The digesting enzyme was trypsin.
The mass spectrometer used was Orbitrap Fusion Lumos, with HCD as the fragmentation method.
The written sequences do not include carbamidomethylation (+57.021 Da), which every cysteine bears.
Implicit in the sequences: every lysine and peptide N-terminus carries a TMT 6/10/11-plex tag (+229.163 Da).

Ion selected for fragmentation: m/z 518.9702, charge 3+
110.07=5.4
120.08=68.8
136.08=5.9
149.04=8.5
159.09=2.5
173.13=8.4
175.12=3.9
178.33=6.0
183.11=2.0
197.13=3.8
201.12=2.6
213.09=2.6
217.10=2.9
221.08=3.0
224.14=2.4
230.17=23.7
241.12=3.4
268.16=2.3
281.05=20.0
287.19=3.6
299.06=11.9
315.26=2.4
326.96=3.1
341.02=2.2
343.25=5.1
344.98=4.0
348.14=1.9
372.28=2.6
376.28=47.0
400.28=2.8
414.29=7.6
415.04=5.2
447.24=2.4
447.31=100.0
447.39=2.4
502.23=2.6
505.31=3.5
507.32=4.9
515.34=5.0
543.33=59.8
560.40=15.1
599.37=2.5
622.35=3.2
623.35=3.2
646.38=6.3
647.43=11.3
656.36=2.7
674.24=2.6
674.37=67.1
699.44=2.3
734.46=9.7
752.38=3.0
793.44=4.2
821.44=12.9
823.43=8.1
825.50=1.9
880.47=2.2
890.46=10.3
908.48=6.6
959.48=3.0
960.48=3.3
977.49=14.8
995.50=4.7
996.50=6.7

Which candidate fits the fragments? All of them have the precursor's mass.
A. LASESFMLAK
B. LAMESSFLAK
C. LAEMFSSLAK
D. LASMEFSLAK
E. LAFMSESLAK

Option C. In terms of matched b and y ions, the counts are 6 for A, 7 for B, 12 for C, 8 for D and 8 for E.

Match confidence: 99%
Ion assignments:
imm. F 120.08
int(SL-CO) 173.13
int(SL-H2O) 183.11
int(SL) 201.12
intact tag 230.17
a1 315.26
b1 343.25
y1 376.28
b2 414.29
y2 447.31
a3 515.34
b3 543.33
y3 560.40
a4 646.38
y4 647.43
b4-H2O 656.36
b4 674.37
y5 734.46
a5 793.44
b5 821.44
b6-H2O 890.46
b6 908.48
b7-H2O 977.49
b7 995.50